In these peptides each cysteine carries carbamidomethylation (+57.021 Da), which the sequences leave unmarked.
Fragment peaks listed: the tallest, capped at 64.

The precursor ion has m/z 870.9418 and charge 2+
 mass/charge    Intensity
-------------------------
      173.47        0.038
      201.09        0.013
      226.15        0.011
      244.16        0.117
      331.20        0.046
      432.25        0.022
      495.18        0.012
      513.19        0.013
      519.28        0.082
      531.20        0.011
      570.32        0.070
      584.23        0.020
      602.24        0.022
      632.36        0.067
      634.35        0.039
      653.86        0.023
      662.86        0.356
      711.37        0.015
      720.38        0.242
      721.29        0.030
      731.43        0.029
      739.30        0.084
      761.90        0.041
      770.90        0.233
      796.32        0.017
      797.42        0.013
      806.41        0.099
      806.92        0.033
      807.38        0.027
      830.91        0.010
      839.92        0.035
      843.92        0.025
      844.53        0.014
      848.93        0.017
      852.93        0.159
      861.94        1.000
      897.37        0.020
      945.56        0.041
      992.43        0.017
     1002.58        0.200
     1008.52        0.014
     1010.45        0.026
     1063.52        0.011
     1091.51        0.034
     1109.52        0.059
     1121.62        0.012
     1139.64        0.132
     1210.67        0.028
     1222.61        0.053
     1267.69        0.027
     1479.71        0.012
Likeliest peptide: EATN[Deamidated]GGAHGTLVLSTSPK, very strong, 99%
Precursor error: +0.0 ppm; Observed mass: 1739.869 Da; Order not fixed by the main ion series: E1-A2, P17-K18
Identified fragments:
861.94	precursor-H2O++
662.86	y14++
720.38	y15++
770.90	y16++
1002.58	y10
1139.64	y11
244.16	y2
739.30	b8
519.28	y5
570.32	y11++
632.36	y6
1109.52	b12
1222.61	b13
331.20	y3
761.90	y16-H2O++
945.56	y9
634.35	y13++
1091.51	b12-H2O
721.29	b8-H2O
731.43	y7
1210.67	y12
1267.69	y13
1010.45	b11
653.86	y14-H2O++
432.25	y4
602.24	b7
584.23	b7-H2O
897.37	b10
796.32	b9
711.37	y15-H2O++
797.42	y17-H2O++
201.09	b2
513.19	b6-H2O
1479.71	b16-H2O
226.15	y2-H2O
531.20	b6

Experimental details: This one is from Schizosaccharomyces japonicus. Experimental condition: material: vegetative cells; genotype: parental strain (untagged); treatment: no bait (parental control); extract: streptavidin enrichment of biotinylated proteins. The proteins had been digested by trypsin. Acquisition: HCD on Orbitrap Fusion.